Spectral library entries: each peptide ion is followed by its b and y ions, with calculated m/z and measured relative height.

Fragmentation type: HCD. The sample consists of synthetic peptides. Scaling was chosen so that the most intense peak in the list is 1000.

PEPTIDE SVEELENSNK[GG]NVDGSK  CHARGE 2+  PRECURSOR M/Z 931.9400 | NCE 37
1547.7296 (30) = y13, 1418.6870 (90) = y12, 1305.6029 (230) = y11, 1176.5603 (310) = y10, 1062.5175 (320) = y9, 975.4854 (150) = y8,
888.3945 (20) = b8, 861.4424 (270) = y7, 801.3625 (30) = b7, 687.3196 (80) = b6, 619.3046 (580) = y6, 505.2617 (300) = y5,
445.1929 (470) = b4, 406.1932 (590) = y4, 316.1503 (580) = b3, 291.1663 (630) = y3, 234.1448 (140) = y2, 187.1077 (1000) = b2,
147.1128 (170) = y1

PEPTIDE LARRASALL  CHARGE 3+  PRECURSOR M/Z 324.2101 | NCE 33
726.4370 (250) = b7, 655.3998 (190) = b6, 420.2641 (80) = b8^2, 363.7221 (720) = b7^2, 328.2036 (1000) = b6^2, 284.6875 (90) = b5^2,
249.1690 (170) = b4^2, 185.1284 (40) = b2, 132.1019 (760) = y1

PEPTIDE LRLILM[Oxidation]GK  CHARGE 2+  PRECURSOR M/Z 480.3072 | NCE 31
813.5015 (210) = b7, 756.4800 (360) = b6, 690.4219 (170) = y6, 609.4446 (1000) = b5, 577.3378 (60) = y5, 496.3606 (490) = b4,
464.2537 (190) = y4, 423.7651 (20) = y7^2, 383.2765 (80) = b3, 378.7437 (50) = b6^2, 351.1697 (250) = y3, 305.2260 (60) = b5^2,
270.1924 (190) = b2, 204.1343 (770) = y2, 147.1128 (350) = y1

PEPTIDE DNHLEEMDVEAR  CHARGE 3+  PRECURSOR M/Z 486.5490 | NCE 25
984.3727 (300) = b8, 869.3458 (110) = b7, 849.3771 (30) = y7, 738.3053 (790) = b6, 720.3345 (180) = y6, 609.2627 (290) = b5,
589.2940 (1000) = y5, 492.6900 (70) = b8^2, 480.2201 (140) = b4, 474.2671 (550) = y4, 435.1765 (30) = b7^2, 375.1987 (740) = y3,
369.6563 (70) = b6^2, 367.1360 (130) = b3, 360.6709 (80) = y6^2, 305.1350 (30) = b5^2, 295.1506 (30) = y5^2, 246.1561 (300) = y2,
237.6372 (130) = y4^2, 175.1190 (60) = y1

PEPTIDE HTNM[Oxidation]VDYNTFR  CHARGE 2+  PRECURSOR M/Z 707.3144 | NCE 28
1276.5626 (250) = y10, 1239.5099 (20) = b10, 1175.5150 (440) = y9, 1092.4415 (20) = b9, 1061.4720 (110) = y8, 991.3938 (20) = b8,
914.4366 (200) = y7, 877.3509 (20) = b7, 815.3682 (320) = y6, 714.2875 (170) = b6, 700.3413 (620) = y5, 638.7850 (50) = y10^2,
599.2606 (60) = b5, 588.2611 (10) = y9^2, 546.7244 (20) = b9^2, 537.2780 (70) = y4, 531.2397 (20) = y8^2, 500.1922 (70) = b4,
423.2350 (50) = y3, 353.1568 (60) = b3, 322.1874 (50) = y2, 239.1139 (1000) = b2, 175.1190 (160) = y1

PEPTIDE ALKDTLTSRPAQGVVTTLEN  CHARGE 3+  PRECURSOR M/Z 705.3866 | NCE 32
1537.8696 (40) = b15, 1438.8013 (40) = b14, 1339.7328 (30) = b13, 1282.7114 (30) = b12, 1154.6528 (30) = b11, 991.5495 (60) = b19^2,
986.5629 (110) = b9, 927.0282 (50) = b18^2, 870.4861 (100) = b17^2, 843.9547 (30) = y16^2, 830.4618 (30) = b8, 819.9623 (170) = b16^2,
769.4385 (530) = b15^2, 743.4298 (70) = b7, 719.9042 (960) = b14^2, 676.3512 (20) = y6, 670.3701 (520) = b13^2, 642.3821 (130) = b6,
641.8593 (80) = b12^2, 577.2828 (20) = y5, 542.3115 (20) = b10^2, 529.2980 (80) = b5, 493.7851 (40) = b9^2, 428.2504 (140) = b4,
375.1874 (50) = y3, 313.2234 (30) = b3, 262.1034 (250) = y2, 185.1284 (70) = b2, 133.0608 (1000) = y1

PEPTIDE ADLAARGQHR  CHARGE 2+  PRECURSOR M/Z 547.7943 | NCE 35
920.4697 (150) = b9, 783.4108 (50) = b8, 598.3307 (20) = b6, 512.2758 (20) = y9^2, 497.2579 (90) = y4, 460.7385 (10) = b9^2,
454.7623 (1000) = y8^2, 440.2365 (10) = y3, 398.2202 (20) = y7^2, 371.1925 (30) = b4, 312.1779 (30) = y2, 300.1554 (70) = b3,
187.0713 (30) = b2, 175.1190 (340) = y1